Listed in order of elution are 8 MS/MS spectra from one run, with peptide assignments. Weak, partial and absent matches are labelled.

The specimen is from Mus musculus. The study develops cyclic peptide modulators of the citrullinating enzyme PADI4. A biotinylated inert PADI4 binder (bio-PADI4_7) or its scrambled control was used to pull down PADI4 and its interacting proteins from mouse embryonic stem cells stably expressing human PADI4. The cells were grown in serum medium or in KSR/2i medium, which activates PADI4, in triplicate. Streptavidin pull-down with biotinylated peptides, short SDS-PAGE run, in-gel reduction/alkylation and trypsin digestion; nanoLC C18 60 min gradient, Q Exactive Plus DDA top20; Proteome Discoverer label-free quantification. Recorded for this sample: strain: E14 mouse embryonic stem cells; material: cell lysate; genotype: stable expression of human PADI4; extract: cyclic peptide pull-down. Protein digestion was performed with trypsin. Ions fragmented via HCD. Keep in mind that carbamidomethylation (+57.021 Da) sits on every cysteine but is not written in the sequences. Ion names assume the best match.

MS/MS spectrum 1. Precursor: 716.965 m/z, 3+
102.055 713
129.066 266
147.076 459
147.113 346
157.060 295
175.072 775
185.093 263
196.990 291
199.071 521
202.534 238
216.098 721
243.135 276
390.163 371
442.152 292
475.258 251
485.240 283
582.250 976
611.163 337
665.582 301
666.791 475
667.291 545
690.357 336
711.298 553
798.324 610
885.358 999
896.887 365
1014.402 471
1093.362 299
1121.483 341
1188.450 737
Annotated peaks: y1 147.113; y5 582.250; y6 711.298; y7 798.324; y8 885.358; y9 1014.402; y11 1188.450; b2 175.072; b4 390.163; b2-H2O 157.060; b5-H2O 485.240; a2 147.076; internal SQ 216.098; imm(E) 102.055
Interpretation: SSSQLGGNTESSESSETCSSK
Confidence: 90%
Monoisotopic mass: 2147.8761 Da
Species: Mus musculus
Stretches of unproven order: S3-Q4, L5-E10, T17-S20

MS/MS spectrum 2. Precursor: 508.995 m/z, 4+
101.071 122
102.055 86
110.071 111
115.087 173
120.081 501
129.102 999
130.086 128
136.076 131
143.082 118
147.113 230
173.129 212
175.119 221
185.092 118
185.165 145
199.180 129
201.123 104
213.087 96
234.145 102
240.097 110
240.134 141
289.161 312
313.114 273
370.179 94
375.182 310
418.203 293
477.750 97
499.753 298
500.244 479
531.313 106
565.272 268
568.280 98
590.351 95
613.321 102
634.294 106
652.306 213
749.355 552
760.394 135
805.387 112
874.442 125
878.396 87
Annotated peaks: y1 175.119; y2 289.161; y3 418.203; y4 565.272; y5 652.306; y6 749.355; y6++ 375.182; y7 878.396; y9++ 568.280; y5-H2O 634.294; b3-H2O 313.114; a1 101.071; internal PS 185.092; internal DP 213.087; imm(E) 102.055; imm(F) 120.081
Interpretation: QSDPDKNLEKEPSFENR
Confidence: 99%
Monoisotopic mass: 2031.9498 Da
Species: Mus musculus
Stretches of unproven order: Q1-L8, E9-K10

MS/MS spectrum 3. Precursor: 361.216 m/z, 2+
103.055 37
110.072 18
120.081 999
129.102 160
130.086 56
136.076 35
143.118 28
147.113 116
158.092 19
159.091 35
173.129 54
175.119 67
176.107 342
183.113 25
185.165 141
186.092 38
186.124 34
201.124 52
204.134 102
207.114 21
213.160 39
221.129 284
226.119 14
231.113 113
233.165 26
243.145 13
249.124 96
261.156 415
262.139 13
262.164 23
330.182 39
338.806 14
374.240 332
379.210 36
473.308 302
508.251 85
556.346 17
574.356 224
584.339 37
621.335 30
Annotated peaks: y1 147.113; y2 204.134; y3 261.156; y4 374.240; y5 473.308; y6 574.356; b2 249.124; y1-H2O 129.102; y1-NH3 130.086; y2-H2O 186.124; y3-H2O 243.145; y6-H2O 556.346; b2-H2O 231.113; b3-H2O 330.182; a2 221.129; internal TV-CO 173.129; internal TV-H2O 183.113; internal VL-CO 185.165; internal TV 201.124; internal VL 213.160; imm(F) 120.081
Interpretation: FTVLGGK
Confidence: 99%
Monoisotopic mass: 720.4170 Da
Species: Mus musculus
Stretches of unproven order: none

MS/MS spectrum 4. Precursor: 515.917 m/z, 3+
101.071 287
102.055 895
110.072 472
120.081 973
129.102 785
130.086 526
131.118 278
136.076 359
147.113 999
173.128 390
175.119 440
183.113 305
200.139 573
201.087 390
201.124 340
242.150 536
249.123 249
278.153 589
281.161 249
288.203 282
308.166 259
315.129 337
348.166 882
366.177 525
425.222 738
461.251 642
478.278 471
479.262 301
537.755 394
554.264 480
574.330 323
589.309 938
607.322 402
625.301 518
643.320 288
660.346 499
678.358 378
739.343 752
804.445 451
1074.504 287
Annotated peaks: y1 147.113; y2 278.153; y3 425.222; y4 554.264; y5 625.301; y6 739.343; b3 366.177; b4 479.262; b5 607.322; b6 678.358; y1-H2O 129.102; y1-NH3 130.086; b3-H2O 348.166; b4-H2O 461.251; b5-H2O 589.309; b6-H2O 660.346; a1 102.055; a2 201.124; internal AE 201.087; internal IQ 242.150; internal AEN 315.129; internal VHIQ 478.278; imm(Q) 101.071; imm(H) 110.072; imm(F) 120.081
Interpretation: EVHIQAENAEFMK
Confidence: 99%
Monoisotopic mass: 1544.7293 Da
Species: Mus musculus
Stretches of unproven order: E1-H3

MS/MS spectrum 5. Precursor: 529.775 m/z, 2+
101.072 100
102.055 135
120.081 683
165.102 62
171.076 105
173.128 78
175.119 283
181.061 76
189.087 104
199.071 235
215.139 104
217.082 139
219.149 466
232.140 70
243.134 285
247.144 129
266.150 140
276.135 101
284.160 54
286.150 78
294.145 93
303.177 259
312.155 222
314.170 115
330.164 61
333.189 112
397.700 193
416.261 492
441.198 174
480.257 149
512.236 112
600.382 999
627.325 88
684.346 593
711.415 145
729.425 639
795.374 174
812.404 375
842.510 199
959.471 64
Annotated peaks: y1 175.119; y2 232.140; y3 333.189; y4 480.257; y5 627.325; y5++ 314.170; y6 684.346; y7 812.404; y8 959.471; b2 247.144; y7-NH3 795.374; y7-H2O++ 397.700; a2 219.149; internal FQ 276.135; imm(Q) 101.072; imm(F) 120.081
Interpretation: VFQGFFTGR
Confidence: 99%
Monoisotopic mass: 1057.5345 Da
Species: Mus musculus
Stretches of unproven order: none

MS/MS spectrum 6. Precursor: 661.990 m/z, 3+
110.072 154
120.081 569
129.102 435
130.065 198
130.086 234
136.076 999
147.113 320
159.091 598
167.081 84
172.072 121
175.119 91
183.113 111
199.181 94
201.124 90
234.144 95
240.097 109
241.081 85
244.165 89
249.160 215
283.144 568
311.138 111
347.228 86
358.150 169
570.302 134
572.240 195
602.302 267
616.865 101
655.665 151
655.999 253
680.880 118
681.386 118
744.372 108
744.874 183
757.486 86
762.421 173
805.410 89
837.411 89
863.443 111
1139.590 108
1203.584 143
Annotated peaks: y1 147.113; y2 234.144; y11 1203.584; y11++ 602.302; y14++ 744.372; y15++ 837.411; b2 311.138; y1-H2O 129.102; y1-NH3 130.086; y11-CH4SO 1139.590; y11-CH4SO++ 570.302; y15-CH4SO++ 805.410; a2 283.144; internal GN 172.072; internal WGN 358.150; imm(F) 120.081; imm(Y) 136.076; imm(W) 159.091; y14++ iso1 744.874
Interpretation: YFWGNLPGM(+15.99)NRPVMASK
Confidence: 45%
Not ruled out: YFWGNLPGMNRPVM(+15.99)ASK, probability 45%

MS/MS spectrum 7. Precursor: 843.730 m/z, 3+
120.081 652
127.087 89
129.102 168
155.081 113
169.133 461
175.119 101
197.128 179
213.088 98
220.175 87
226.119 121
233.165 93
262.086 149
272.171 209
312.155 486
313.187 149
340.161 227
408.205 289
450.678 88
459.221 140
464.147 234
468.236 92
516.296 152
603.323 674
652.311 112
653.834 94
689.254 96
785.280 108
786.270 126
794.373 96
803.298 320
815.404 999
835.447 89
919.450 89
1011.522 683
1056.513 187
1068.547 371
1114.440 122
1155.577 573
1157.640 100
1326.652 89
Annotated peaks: y1 175.119; y2 272.171; y4 516.296; y5 603.323; y7 815.404; y7++ 408.205; y9 1011.522; y10 1068.547; y11 1155.577; b2 262.086; b4 464.147; b6 689.254; b7 803.298; b10 1114.440; b7-H2O 785.280; b7-NH3 786.270; internal GP-CO 127.087; internal GP 155.081; internal PV-CO 169.133; internal PV 197.128; internal PD 213.088; internal PQ 226.119; internal PVD 312.155; internal PQN 340.161; internal PVDF 459.221; imm(F) 120.081
Interpretation: TCDSPQNPVDFISGPVPDSPFPR
Confidence: 99%
Monoisotopic mass: 2528.1642 Da
Species: Mus musculus
Stretches of unproven order: T1-C2, D3-S4, P5-Q6, P8-D10, F11-I12, P15-V16, P17-D18, P20-F21

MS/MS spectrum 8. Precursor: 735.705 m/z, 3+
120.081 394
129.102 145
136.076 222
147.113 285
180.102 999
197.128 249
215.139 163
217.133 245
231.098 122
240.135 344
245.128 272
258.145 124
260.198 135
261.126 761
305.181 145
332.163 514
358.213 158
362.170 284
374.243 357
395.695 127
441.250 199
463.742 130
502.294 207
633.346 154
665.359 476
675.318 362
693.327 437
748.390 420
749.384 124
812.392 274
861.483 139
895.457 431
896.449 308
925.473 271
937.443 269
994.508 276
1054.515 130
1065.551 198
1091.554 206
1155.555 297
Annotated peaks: y1 147.113; y2 260.198; y3 374.243; y4 502.294; y5 665.359; y6 812.392; y7 925.473; y8 1054.515; y9 1155.555; b2 261.126; b3 332.163; b6 693.327; b8 937.443; y1-H2O 129.102; y7-CH4SO 861.483; y12-NH3++ 748.390; b2-CH4SO 197.128; b6-H2O 675.318; internal LT 215.139; internal PF-CO 217.133; internal TE 231.098; internal PF 245.128; internal PFL 358.213; internal PYT 362.170; imm(F) 120.081; imm(Y) 136.076
Interpretation: LM(+15.99)APYTPFLTELM(+15.99)YQNLK
Confidence: 99%
Monoisotopic mass: 2204.0898 Da
Species: Mus musculus
Stretches of unproven order: L1-M2, P4-T6, P7-F8